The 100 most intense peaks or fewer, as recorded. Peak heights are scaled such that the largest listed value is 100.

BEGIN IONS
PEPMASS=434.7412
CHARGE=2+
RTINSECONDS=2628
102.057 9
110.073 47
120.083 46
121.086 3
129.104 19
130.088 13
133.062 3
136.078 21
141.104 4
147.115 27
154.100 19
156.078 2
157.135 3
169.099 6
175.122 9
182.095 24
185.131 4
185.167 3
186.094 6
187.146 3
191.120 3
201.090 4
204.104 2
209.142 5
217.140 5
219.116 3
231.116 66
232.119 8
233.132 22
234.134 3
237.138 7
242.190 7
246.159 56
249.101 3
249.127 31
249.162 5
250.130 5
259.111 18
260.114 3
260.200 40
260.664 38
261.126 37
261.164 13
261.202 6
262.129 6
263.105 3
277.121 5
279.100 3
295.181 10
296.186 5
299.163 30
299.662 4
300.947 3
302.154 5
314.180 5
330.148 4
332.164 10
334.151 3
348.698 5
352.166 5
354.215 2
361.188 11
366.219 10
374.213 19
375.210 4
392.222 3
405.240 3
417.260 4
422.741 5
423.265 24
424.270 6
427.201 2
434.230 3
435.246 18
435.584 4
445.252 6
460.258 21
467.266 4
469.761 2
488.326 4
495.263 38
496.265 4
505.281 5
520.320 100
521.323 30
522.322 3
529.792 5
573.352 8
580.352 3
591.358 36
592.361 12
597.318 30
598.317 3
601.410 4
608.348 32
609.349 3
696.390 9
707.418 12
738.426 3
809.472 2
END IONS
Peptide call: EFAPYLK at M+1, 0.90
Modifications: none | Elemental formula: C43H62N8O11 | Measured neutral mass: 867.468 Da (M+1 peak) | Residues the ladder does not order: none
Peak identities: y1 = 147.115, y2 = 260.200, y3 = 423.265, y4 = 520.320, y4(2+) = 260.664, y5 = 591.358, y6 = 738.426, b2 = 277.121, y1-H2O = 129.104, y1-NH3 = 130.088, y2-H2O = 242.190, b2-H2O = 259.111, b3-H2O = 330.148, b4-H2O = 427.201, a1 = 102.057, a2 = 249.127, int. APY = 332.164, Imm-F = 120.083, Imm-Y = 136.078, Imm-F isotope = 121.086, a2 isotope = 250.130, b2-H2O isotope = 260.114, y4(2+) isotope = 261.164, y3 isotope = 424.270, y4 isotope = 521.323, y4 2nd isotope = 522.322, y5 isotope = 592.361
Probable second peptide in the scan: M(ox)LIAYNK (2+), giving b3 = 374.213, b4 = 445.252, y4 = 495.263, y5 = 608.348

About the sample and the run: Sample conditions: material: bacterial cells; medium: meat simulation medium; time: exponential growth phase. Digestion was done with trypsin. Instrument: Q Exactive HF-X; fragmentation: HCD.